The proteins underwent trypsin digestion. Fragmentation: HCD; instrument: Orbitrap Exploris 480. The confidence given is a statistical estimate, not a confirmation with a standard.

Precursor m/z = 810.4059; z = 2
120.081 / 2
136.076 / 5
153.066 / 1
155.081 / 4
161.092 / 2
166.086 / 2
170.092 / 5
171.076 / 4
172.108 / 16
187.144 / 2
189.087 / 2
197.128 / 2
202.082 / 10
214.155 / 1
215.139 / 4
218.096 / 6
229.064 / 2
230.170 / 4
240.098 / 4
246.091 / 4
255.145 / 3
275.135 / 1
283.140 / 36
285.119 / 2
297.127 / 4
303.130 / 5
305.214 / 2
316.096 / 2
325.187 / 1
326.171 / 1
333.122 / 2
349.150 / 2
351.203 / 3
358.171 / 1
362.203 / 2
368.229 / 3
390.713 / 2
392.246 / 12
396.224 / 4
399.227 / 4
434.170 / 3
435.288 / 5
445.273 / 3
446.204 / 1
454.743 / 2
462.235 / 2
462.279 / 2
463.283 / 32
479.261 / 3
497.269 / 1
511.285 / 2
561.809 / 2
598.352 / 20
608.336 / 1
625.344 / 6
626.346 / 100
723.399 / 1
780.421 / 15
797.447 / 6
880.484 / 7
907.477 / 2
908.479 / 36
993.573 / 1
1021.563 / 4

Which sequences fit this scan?
1. (tmtpro)-SAYPGQITSNMF - 0.99

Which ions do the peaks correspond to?
120.081 imm. F; 136.076 imm. Y; 155.081 internal-PG; 161.092 internal-TS-CO; 166.086 y1; 171.076 internal-TS-H2O; 187.144 internal-IT-CO; 189.087 internal-TS; 197.128 internal-IT-H2O; 202.082 internal-SN; 215.139 internal-IT; 218.096 internal-NM-CO; 246.091 internal-NM; 283.140 internal-PGQ; 285.119 internal-TSN-H2O; 297.127 y2; 303.130 internal-TSN; 305.214 whole tag; 333.122 internal-SNM; 392.246 b1; 396.224 internal-PGQI; 434.170 internal-TSNM; 435.288 a2; 445.273 b2-H2O; 446.204 internal-YPGQ; 463.283 b2; 497.269 internal-PGQIT; 598.352 a3; 608.336 b3-H2O; 626.346 b3; 723.399 b4; 780.421 b5; 880.484 a6; 908.479 b6; 993.573 a7; 1021.563 b7

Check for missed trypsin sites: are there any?
Count: 0.

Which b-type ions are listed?
b1, b2, b3, b4, b5, b6 and b7.

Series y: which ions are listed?
y1 and y2.